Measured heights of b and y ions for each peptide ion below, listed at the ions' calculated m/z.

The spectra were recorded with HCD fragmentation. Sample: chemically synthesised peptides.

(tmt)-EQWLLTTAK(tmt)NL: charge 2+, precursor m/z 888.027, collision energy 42
[359.2128]=82 b1
[487.2714]=100 b2
[603.4027]=20 y3
[673.3507]=68 b3
[765.4583]=4 b9²⁺
[775.4875]=15 y5
[786.4348]=60 b4
[822.4797]=4 b10²⁺
[876.5352]=23 y6
[899.5188]=30 b5
[989.6193]=17 y7
[1000.5665]=10 b6
[1101.6141]=4 b7
[1102.7034]=8 y8
[1172.6512]=2 b8
[1288.7826]=2 y9
[1416.8412]=2 y10

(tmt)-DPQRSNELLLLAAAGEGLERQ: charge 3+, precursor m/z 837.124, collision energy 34
[147.0764]=7 y1
[303.1775]=20 y2
[345.1971]=100 b1
[363.7084]=6 b4²⁺
[407.2245]=2 b5²⁺
[432.2201]=4 y3
[442.2499]=1 b2
[464.2459]=5 b6²⁺
[528.7672]=44 b7²⁺
[545.3042]=2 y4
[570.3085]=4 b3
[585.3093]=48 b8²⁺
[602.3256]=23 y5
[641.8513]=72 b9²⁺
[698.3933]=63 b10²⁺
[731.3682]=6 y6
[754.9354]=29 b11²⁺
[788.3897]=18 y7
[790.4539]=21 b12²⁺
[825.9725]=9 b13²⁺
[859.4268]=15 y8
[861.4910]=4 b14²⁺
[890.0018]=2 b15²⁺
[930.4639]=16 y9
[954.5231]=2 b16²⁺
[983.0338]=1 b17²⁺
[1001.5010]=21 y10
[1056.5271]=2 b7
[1083.0873]=14 y20²⁺
[1114.5851]=12 y11
[1169.6112]=3 b8
[1227.6692]=5 y12
[1282.6953]=3 b9
[1340.7533]=2 y13
[1395.7793]=2 b10

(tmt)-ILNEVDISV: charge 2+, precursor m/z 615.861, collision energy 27
[118.0863]=3 y1
[205.1183]=57 y2
[318.2024]=4 y3
[343.2543]=3 b1
[433.2293]=2 y4
[456.3383]=5 b2
[570.3813]=6 b3
[699.4238]=33 b4
[798.4922]=19 b5
[913.5192]=100 b6
[1026.6033]=35 b7
[1113.6353]=3 b8

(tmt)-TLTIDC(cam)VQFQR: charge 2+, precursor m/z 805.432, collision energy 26
[175.1190]=15 y1
[331.2179]=17 b1
[444.3019]=13 b2
[450.2459]=3 y3
[545.3496]=12 b3
[578.3045]=3 y4
[658.4337]=7 b4
[677.3729]=3 y5
[773.4606]=100 b5
[837.4036]=38 y6
[933.4913]=7 b6
[1032.5597]=11 b7
[1065.5146]=9 y8
[1160.6183]=13 b8
[1166.5623]=14 y9
[1279.6464]=12 y10
[1307.6866]=5 b9
[1435.7452]=9 b10